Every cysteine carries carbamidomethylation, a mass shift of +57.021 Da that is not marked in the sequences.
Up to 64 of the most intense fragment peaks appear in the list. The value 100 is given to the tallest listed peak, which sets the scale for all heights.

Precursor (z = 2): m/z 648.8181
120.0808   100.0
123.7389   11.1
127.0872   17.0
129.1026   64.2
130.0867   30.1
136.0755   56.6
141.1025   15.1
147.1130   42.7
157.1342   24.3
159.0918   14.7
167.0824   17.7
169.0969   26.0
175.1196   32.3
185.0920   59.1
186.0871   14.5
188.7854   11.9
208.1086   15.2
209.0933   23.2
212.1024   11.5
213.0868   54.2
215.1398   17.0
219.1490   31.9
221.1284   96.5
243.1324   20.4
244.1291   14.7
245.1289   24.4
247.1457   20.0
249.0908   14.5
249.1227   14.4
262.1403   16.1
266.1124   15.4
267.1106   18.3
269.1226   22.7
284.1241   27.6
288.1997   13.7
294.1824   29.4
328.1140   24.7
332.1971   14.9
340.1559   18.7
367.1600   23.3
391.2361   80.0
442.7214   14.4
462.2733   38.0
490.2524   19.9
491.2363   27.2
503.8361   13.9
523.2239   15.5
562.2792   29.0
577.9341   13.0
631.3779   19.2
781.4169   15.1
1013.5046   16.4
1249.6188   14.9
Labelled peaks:
  147.11 y1 +K
  294.18 y2 +F
  391.24 y3 +P
  462.27 y4 +A
  781.42 y7 +GYV
  1013.50 y9 +TM
  213.09 b2 +DP
  284.12 b3 +A
  129.10 y1-H2O
  130.09 y1-NH3
  266.11 b3-H2O
  367.16 b4-H2O
  185.09 a2
  141.10 int. PA-CO
  169.10 int. PA
  245.13 int. PF
  120.08 imm F
  136.08 imm Y
ID: DPATMGYVAPFK (very high, 99%)
Elemental formula: C60H89N13O17S
Calculated monoisotopic mass: 1295.6220 Da
Mass error: -0.3 ppm
Organism: Proteus mirabilis
Residues whose order the peaks leave open: D1-P2, T4-M5, G6-V8

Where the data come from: Species in the dataset: Candida albicans and Proteus mirabilis HI4320. Conditions of this sample: strain: HI4320; medium: KBM cell culture medium; treatment: none (unconditioned medium); time: 5 h. The digesting enzyme was trypsin. Acquisition instrument: Q Exactive HF.